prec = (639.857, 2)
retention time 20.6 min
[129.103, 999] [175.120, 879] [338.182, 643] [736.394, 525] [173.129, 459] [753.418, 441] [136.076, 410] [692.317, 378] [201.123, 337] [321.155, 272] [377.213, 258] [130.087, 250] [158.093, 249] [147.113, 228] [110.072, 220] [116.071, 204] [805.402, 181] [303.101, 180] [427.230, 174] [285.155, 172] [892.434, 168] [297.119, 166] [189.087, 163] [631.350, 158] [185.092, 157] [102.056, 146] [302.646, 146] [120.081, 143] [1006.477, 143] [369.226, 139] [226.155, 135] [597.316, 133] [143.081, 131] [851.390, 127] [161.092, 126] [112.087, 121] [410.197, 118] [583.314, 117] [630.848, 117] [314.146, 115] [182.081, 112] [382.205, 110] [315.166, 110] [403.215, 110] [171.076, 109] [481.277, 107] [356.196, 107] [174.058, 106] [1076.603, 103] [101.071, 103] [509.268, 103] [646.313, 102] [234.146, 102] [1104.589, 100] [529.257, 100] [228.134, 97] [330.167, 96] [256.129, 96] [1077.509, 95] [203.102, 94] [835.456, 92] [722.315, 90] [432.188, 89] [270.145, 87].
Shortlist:
1) LGNAAVPPRPMR, 0.99
PTMs: none
Monoisotopic mass: 1277.7027 Da
Matched intensity: 37%
Bonds covered: 7 of 11
From protein: Gelsolin (EmuJ_000882300, A0A068Y9I0)
Annotated peaks:
[129.103, 999] [?] [175.120, 879] [y1] [338.182, 643] [b4-H2O] [736.394, 525] [y6-NH3] [173.129, 459] [?] [753.418, 441] [y6] [136.076, 410] [?] [692.317, 378] [?] [201.123, 337] [?] [321.155, 272] [?] [377.213, 258] [y6 2+] [130.087, 250] [?] [158.093, 249] [y1-NH3] [147.113, 228] [?] [110.072, 220] [?] [116.071, 204] [?] [805.402, 181] [?] [303.101, 180] [?] [427.230, 174] [b5] [285.155, 172] [b3] [892.434, 168] [?] [297.119, 166] [?] [189.087, 163] [?] [631.350, 158] [precursor-NH3 2+] [185.092, 157] [?] [102.056, 146] [?] [302.646, 146] [?] [120.081, 143] [?] [1006.477, 143] [?] [369.226, 139] [?] [226.155, 135] [?] [597.316, 133] [?] [143.081, 131] [?] [851.390, 127] [?] [161.092, 126] [?] [112.087, 121] [immonium R-NH3] [410.197, 118] [b5-NH3] [583.314, 117] [y11 2+] [630.848, 117] [precursor-H2O 2+] [314.146, 115] [int GNAA] [182.081, 112] [?] [382.205, 110] [?] [315.166, 110] [?] [403.215, 110] [y3] [171.076, 109] [?] [481.277, 107] [?] [356.196, 107] [b4] [174.058, 106] [?] [1076.603, 103] [a11] [101.071, 103] [?] [509.268, 103] [b6-NH3] [646.313, 102] [?] [234.146, 102] [?] [1104.589, 100] [b11] [529.257, 100] [?] [228.134, 97] [?] [330.167, 96] [?] [256.129, 96] [?] [1077.509, 95] [?] [203.102, 94] [?] [835.456, 92] [y7-NH3] [722.315, 90] [?] [432.188, 89] [?] [270.145, 87] [?].
Apparently also in the isolation window: TTANSIYC[Carbamidomethyl]PPR, 2+, precursor 640.31. Ions: 203.102 b2; 369.226 y3; 529.257 y4; 692.317 y5; 805.402 y6; 892.434 y7; 1006.477 y8; 1077.509 y9

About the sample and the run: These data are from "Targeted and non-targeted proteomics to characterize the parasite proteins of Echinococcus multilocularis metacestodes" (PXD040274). Source species: Echinococcus multilocularis. Sample details: material: metacestode vesicle tissue; method: nanoLC C18, Q Exactive, data-dependent label-free. The peptides result from digestion with trypsin. Fragmentation technique: HCD.